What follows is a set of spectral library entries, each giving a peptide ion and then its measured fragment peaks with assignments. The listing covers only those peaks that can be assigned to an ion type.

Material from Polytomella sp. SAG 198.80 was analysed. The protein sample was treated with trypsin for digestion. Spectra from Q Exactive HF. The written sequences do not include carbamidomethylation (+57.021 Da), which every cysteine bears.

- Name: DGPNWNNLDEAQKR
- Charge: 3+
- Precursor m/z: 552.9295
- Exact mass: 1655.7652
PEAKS
159.09; 45 imm. W
307.17; 55 y5-H2O++
421.23; 34 y7-H2O++
431.27; 55 y3+
502.31; 194 y4+
512.23; 35 internal-PNWN
613.34; 86 y5-H2O+
628.81; 131 y10-NH3++
631.35; 379 y5+
637.31; 71 y10++
728.36; 180 y6-H2O+
746.38; 1000 y6+
859.46; 317 y7+
973.50; 331 y8+
1087.54; 297 y9+
END
How sure: very high

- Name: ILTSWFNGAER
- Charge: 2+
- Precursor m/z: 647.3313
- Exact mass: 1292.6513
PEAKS
120.08; 66 imm. F
159.09; 39 imm. W
175.12; 69 y1+
199.18; 69 a2+
227.17; 38 b2+
304.16; 24 y2+
546.26; 103 y5+
693.33; 359 y6+
879.40; 312 y7+
966.43; 365 y8+
1067.49; 1000 y9+
1180.56; 229 y10+
END
How sure: very high

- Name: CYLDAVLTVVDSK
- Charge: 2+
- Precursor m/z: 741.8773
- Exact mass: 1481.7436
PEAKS
129.10; 51 y1-H2O+
133.04; 39 a1+
136.08; 73 imm. Y
147.11; 47 y1+
187.14; 148 internal-LT-CO
201.12; 46 internal-TV
215.14; 84 internal-LT
234.14; 156 y2+
286.14; 78 internal-DAV
296.11; 991 a2+
296.19; 85 internal-VLT-H2O
314.21; 35 internal-VLT
324.10; 337 b2+
349.17; 185 y3+
399.22; 122 internal-LDAV
415.22; 31 internal-TVVD
437.18; 192 b3+
448.24; 239 y4+
547.31; 219 y5+
552.21; 83 b4+
623.24; 48 b5+
648.36; 503 y6+
761.44; 612 y7+
860.51; 391 y8+
931.54; 489 y9+
1046.57; 1000 y10+
1159.65; 747 y11+
END
How sure: very high

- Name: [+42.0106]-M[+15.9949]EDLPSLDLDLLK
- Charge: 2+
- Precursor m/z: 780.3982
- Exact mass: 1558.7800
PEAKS
129.10; 22 y1-H2O+
147.11; 22 y1+
190.05; 207 b1+
201.12; 15 internal-SL
229.12; 14 internal-DL
245.08; 27 internal-ED
260.20; 22 y2+
344.14; 20 internal-DLD
370.13; 22 b3-CH4SO+
373.28; 17 y3+
413.20; 76 internal-DLPS
416.11; 23 b3-H2O+
429.23; 22 internal-SLDL
434.12; 86 b3+
641.31; 241 internal-PSLDLD
716.41; 63 y6+
829.49; 102 y7+
916.53; 126 y8+
1013.59; 1000 y9+
END
How sure: very high